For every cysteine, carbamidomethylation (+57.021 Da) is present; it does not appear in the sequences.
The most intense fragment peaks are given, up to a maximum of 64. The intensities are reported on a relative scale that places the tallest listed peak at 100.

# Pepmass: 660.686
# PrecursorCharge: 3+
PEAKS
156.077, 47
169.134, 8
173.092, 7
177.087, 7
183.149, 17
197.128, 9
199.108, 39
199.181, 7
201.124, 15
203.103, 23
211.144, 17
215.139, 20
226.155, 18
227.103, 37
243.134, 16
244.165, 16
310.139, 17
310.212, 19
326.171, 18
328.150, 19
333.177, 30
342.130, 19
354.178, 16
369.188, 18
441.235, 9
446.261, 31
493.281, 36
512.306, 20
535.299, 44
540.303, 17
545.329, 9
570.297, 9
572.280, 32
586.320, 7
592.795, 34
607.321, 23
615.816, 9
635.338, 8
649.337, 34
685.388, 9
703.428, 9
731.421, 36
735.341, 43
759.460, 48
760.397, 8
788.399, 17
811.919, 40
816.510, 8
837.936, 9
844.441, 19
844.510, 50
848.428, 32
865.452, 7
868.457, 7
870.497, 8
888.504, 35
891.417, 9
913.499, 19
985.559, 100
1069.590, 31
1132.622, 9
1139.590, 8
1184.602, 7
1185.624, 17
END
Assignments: 310.139 internal PET-18, 328.150 internal PET, 333.177 y3, 441.235 internal PETL, 446.261 y4, 493.281 y9^2, 540.303 internal PETLV, 545.329 y5, 572.280 b5, 735.341 b6, 759.460 y7, 760.397 y13-17^2, 844.441 b15-17^2, 848.428 b7, 870.497 y8-18, 888.504 y8, 985.559 y9, 1132.622 y10
Best candidate: NSNKQYLFPETLVIGEK
Probability: 99%
Theoretical neutral mass: 1979.0364 Da
Matched intensity: 37%
Bond coverage: 9 of 16
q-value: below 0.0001
Measured neutral mass: 1979.036 Da

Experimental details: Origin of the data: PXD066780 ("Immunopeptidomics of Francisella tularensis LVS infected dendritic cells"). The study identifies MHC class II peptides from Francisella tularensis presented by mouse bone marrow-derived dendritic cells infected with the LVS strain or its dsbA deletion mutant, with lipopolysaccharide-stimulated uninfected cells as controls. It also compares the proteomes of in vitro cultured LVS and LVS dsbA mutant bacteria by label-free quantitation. The workflow contained no protease digestion step. The measurements were made on Q Exactive.